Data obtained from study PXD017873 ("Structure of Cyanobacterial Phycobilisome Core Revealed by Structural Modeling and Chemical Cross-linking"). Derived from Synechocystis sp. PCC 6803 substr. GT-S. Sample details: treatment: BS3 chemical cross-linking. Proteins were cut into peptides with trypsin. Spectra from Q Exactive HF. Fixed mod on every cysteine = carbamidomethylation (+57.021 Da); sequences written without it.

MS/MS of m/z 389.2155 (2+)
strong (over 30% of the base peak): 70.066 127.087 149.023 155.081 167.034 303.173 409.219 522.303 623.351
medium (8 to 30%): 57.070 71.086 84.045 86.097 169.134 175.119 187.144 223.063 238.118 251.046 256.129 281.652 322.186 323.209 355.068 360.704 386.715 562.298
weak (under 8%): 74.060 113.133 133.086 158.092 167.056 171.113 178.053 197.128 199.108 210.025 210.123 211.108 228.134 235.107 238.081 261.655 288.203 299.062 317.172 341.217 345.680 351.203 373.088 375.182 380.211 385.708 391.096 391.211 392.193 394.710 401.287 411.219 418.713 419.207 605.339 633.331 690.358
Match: GPTISFR - 85% / GPTLSFR - 10%
I/L variants: identical fragment masses.
Calculated mass: 776.4181 Da | Backbone bonds with an ion: 6 of 6 | Precursor neutral mass: 776.416 Da | Order taken from the database: none
Explained peaks for the first candidate: 127.087 is a2; 409.219 is y3; 623.351 is y5; 70.066 is imm(P); 522.303 is y4; 155.081 is b2; 303.173 is y5-H2O^2; 256.129 is b3; 175.119 is y1; 360.704 is y6^2; 86.097 is imm(L/I); 238.118 is b3-H2O; 322.186 is y2; 74.060 is imm(T); 605.339 is y5-H2O; 199.108 is int. PT; 380.211 is precursor-H2O^2; 392.193 is y3-NH3; 391.211 is y3-H2O; 228.134 is a3; 351.203 is b4-H2O; 158.092 is y1-NH3; 261.655 is y4^2; 235.107 is int. SF; 171.113 is int. PT-CO